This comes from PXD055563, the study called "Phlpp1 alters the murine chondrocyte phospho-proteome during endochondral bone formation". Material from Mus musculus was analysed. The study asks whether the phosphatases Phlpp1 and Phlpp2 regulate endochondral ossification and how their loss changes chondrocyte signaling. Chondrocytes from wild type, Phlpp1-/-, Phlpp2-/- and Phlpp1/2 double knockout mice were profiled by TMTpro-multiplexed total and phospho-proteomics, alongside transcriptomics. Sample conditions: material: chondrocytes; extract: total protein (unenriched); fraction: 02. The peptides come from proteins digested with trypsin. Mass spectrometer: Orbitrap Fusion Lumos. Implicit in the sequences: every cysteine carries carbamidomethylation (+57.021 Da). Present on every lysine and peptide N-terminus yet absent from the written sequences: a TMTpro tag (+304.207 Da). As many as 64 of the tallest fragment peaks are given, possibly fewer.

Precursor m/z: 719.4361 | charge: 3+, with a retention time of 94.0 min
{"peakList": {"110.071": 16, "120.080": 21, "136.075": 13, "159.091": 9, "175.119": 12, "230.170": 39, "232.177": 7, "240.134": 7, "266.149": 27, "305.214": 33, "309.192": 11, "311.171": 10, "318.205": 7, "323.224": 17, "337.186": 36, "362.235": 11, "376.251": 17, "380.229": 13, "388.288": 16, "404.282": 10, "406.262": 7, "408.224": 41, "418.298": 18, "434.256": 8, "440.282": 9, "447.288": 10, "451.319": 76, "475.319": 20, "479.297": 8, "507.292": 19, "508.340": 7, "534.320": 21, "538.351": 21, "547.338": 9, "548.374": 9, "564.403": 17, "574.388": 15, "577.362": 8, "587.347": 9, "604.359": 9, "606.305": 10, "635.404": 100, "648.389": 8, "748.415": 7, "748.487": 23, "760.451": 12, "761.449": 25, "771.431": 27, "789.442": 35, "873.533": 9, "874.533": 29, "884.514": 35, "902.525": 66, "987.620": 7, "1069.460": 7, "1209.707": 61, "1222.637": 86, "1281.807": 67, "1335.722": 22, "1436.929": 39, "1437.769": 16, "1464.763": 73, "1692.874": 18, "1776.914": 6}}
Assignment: AASAPSLPPAAAVLPSK (confidence 0.99)
Modifications: only the fixed ones; Calculated monoisotopic mass: 2155.2862 Da; Intensity explained: 46%; Cleavages seen: 9 of 16; Protein: Reticulon-4 (Rtn4, Q99P72); Cleavage: one end was not made by the enzyme
Labelled peaks: y3 635.404 | y1 451.319 | b7 902.525 | int PPAAA 408.224 | int PPAA 337.186 | b6 789.442 | b7-H2O 884.514 | intact tag 305.214 | a7 874.533 | b6-H2O 771.431 | int PPA 266.149 | a6 761.449 | y4 748.487 | y2 538.351 | b3 534.320 | int PPAAAV 507.292 | b1 376.251 | b2 447.288 | int PAAA 311.171 | b4-H2O 587.347 | int PAA 240.134 | y3++ 318.205